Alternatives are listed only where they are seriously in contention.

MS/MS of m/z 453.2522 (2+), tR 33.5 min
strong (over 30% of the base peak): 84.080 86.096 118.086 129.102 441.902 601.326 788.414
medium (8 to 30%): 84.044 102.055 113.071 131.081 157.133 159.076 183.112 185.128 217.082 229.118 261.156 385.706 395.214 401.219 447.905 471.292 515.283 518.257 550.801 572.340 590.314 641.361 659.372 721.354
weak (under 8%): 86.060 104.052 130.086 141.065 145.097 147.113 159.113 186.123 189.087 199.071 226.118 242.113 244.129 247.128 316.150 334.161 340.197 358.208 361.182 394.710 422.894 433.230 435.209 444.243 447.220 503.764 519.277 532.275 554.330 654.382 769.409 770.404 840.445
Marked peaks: y1 (118.09) | y2 (247.13) | y3 (334.16) | y4 (435.21) | b4 (358.21) | b5 (471.29) | b6 (572.34) | b7 (659.37) | b8 (788.41) | b8++ (394.71) | y2-H2O (229.12) | y3-H2O (316.15) | b2-NH3 (183.11) | b4-H2O (340.20) | b6-H2O (554.33) | b7-H2O (641.36) | b8-H2O (770.40) | b8-H2O++ (385.71) | precursor-H2O++ (444.24) | imm E-H2O (84.04) | imm K-NH3 (84.08) | imm L/I (86.10) | imm E (102.06)
Suggested sequence: KAASITSEV [secure]
Modified residues: none
Calculated monoisotopic mass: 904.4866 Da
Bonds covered: 5 of 8
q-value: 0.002
Source protein: FACT complex subunit SPT16 (SUPT16H, Q9Y5B9)
Observed mass: 904.490 Da
Order not shown by the fragments: K1-S4

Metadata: In terms of species, the sample is from Homo sapiens. Conditions of this sample: run type: fraction series; strain: SK-N-MC expressing HLA-A*02:01; material: cells; health: Ewing sarcoma; treatment: interferon gamma; dose: 100 IU/mL; time: 24 h; extract: HLA class I peptides (bb7.2 immunoprecipitation); fraction: 2. The peptides were analyzed without enzymatic digestion. The instrument in this experiment was Orbitrap Fusion; ions were fragmented by HCD.